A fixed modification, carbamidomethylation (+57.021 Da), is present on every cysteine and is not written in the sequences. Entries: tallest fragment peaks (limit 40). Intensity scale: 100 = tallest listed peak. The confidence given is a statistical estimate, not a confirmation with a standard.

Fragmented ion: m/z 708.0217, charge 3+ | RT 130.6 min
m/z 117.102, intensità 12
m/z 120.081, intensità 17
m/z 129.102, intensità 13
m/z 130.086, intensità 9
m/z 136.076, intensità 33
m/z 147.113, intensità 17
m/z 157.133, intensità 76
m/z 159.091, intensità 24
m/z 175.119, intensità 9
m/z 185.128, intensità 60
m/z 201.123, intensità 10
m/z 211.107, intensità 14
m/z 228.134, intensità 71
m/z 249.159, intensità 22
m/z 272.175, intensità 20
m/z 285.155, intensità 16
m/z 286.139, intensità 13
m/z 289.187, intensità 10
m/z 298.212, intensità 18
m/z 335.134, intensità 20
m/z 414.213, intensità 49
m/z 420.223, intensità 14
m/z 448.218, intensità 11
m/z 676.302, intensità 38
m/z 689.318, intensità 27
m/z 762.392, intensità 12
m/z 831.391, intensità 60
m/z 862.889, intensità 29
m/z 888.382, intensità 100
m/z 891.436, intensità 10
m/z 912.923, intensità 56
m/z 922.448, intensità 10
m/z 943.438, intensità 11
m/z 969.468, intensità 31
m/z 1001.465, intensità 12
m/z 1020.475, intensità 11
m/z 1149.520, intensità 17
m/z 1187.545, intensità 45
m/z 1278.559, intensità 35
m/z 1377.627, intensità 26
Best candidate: ALLYGNIVEEEEAMRDAAK
Est. probability: 99%
Modifications: none | Elemental formula: C91H148N24O32S | Precursor error: +1.0 ppm | Cleavages seen: 11 of 18 | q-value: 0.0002 | Order not shown by the fragments: A1-L2, G5-I7, A13-D16
Peak annotations:
129.102,y1-H2O
130.086,y1-NH3
136.076,Y immonium
147.113,y1
157.133,a2
185.128,b2
201.123,y2-NH3
228.134,internal-NI
285.155,internal-GNI
289.187,y3
298.212,b3
335.134,internal-YGN
448.218,internal-LYGN
689.318,y12++
762.392,y7
831.391,y15++
891.436,y8
912.923,y16++
969.468,y17++
1020.475,y9
1149.520,y10
1278.559,y11
1377.627,y12

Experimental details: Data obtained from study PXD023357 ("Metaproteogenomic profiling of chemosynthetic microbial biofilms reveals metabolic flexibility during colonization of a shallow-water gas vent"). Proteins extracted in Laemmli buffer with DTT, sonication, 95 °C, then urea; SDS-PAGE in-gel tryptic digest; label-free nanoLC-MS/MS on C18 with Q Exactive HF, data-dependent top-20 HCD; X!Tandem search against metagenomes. The sample: organism: microbial mat metagenome (Epsilon- and Gammaproteobacteria); material: filamentous microbial biofilm; setting: shallow-water marine gas vent, about 3 m depth; extract: total protein, Laemmli buffer and urea, in-gel trypsin digest; method: label-free nanoLC-MS/MS, C18, Q Exactive HF, data-dependent acquisition. Digestion: trypsin.